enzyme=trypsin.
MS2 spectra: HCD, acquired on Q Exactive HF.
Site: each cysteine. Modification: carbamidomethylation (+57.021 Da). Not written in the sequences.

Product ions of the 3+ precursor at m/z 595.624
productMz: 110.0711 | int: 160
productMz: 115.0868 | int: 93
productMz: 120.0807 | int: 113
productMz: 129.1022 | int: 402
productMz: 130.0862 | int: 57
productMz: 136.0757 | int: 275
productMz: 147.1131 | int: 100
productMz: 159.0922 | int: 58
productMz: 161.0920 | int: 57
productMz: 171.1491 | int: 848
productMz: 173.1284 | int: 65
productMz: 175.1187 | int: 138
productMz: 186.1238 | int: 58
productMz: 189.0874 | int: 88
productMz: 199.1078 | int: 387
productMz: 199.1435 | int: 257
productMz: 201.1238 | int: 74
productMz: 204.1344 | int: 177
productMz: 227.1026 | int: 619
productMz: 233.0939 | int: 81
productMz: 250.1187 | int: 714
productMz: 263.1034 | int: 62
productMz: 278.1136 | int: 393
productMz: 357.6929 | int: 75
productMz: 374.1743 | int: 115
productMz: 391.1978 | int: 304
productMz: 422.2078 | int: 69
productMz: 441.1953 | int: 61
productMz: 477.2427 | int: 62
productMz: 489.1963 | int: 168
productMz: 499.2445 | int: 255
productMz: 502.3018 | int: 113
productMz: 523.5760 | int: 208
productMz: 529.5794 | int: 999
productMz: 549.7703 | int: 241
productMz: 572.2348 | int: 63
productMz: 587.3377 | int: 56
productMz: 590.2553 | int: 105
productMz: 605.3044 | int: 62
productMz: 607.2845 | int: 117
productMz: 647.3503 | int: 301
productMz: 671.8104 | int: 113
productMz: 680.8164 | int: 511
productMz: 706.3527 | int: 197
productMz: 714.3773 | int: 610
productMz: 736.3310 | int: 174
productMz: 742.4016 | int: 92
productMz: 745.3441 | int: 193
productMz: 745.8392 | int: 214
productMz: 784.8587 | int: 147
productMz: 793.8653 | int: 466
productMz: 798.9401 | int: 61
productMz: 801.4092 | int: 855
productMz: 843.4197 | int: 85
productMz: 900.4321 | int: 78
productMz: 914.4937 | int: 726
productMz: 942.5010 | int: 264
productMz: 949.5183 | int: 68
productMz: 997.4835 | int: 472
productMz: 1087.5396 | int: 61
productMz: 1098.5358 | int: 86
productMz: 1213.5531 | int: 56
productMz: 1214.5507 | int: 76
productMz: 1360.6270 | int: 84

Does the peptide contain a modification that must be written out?
Nope.

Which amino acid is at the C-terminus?
K (lysine).

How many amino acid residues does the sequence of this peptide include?
16 residues long.

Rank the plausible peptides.
1. VVPEFDTPGHTQSWGK, very high, 99%

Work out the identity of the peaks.
147.1131 y1; 204.1344 y2; 477.2427 y4; 605.3044 y5; 706.3527 y6; 843.4197 y7; 422.2078 y7 2+; 900.4321 y8; 997.4835 y9; 499.2445 y9 2+; 1098.5358 y10; 549.7703 y10 2+; 1213.5531 y11; 607.2845 y11 2+; 1360.6270 y12; 680.8164 y12 2+; 745.3441 y13 2+; 793.8653 y14 2+; 529.5794 y14 3+; 199.1435 b2; 129.1022 y1-H2O; 130.0862 y1-NH3; 186.1238 y2-H2O; 671.8104 y12-H2O 2+; 736.3310 y13-H2O 2+; 784.8587 y14-H2O 2+; 171.1491 a2; 374.1743 int(PEF); 489.1963 int(PEFD); 110.0711 imm(H); 120.0807 imm(F); 159.0922 imm(W); 745.8392 y13 2+ 13C; 1214.5507 y11 13C
Probable co-eluting peptide: NYLSPDVEVR (2+, m/z 596.30): 175.1187 y1; 278.1136 b2; 391.1978 b3; 502.3018 y4; 714.3773 y6; 801.4092 y7; 914.4937 y8